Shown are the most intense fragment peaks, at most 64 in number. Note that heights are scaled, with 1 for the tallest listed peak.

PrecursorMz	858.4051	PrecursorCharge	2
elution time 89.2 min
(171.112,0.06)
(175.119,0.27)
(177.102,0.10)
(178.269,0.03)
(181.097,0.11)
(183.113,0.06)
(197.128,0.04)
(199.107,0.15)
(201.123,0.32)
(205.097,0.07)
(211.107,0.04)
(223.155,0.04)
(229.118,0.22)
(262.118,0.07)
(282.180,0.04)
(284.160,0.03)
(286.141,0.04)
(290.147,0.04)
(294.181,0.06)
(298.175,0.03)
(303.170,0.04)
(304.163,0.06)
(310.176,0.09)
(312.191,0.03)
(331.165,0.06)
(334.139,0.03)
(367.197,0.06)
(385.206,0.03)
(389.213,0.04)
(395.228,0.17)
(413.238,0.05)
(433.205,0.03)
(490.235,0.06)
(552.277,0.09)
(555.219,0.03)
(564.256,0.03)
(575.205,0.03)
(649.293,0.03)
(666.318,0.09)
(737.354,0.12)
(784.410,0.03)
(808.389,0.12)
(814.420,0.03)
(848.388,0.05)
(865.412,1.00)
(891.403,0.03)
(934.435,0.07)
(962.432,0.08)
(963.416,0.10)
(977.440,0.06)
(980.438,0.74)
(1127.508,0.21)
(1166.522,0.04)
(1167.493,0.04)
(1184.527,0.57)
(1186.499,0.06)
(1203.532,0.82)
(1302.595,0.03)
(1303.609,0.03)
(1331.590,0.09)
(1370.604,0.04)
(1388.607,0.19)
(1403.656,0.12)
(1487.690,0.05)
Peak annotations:
175.119 y1
290.147 y2
389.213 y3
552.277 y4
666.318 y5
737.354 y6
808.389 y7
865.412 y8
433.205 y8^2
980.438 y9
1127.508 y10
564.256 y10^2
1184.527 y11
1331.590 y12
1388.607 y13
1487.690 y14
229.118 b2
385.206 b4
649.293 y5-NH3
848.388 y8-NH3
963.416 y9-NH3
1166.522 y11-H2O
1167.493 y11-NH3
1370.604 y13-H2O
211.107 b2-H2O
310.176 b3-H2O
367.197 b4-H2O
201.123 a2
177.102 int. GF-CO
205.097 int. GF
262.118 int. GFG
304.163 int. VGF
Sequence: EVVGFGFN[Deamidated]GAANYVDR
Probability correct: 0.99
Runners-up: -
Modified residues: deamidation on N8
Formula: C77H110N20O25
Matched intensity: 66%
Backbone bonds with an ion: 14 of 15
From protein: Cytochrome c oxidase subunit 4 (g.22128, A0A1B6GES7)
Precursor neutral mass: 1714.796 Da

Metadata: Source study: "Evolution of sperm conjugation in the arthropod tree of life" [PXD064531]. Experimental condition: organism: Cuerna striata; material: spermatostyles (pooled from several males); extract: SDS-PAGE gel slice, in-gel tryptic digest; fraction: gel slice 2. Proteolysis was carried out with trypsin. Instrument = Orbitrap Fusion Lumos.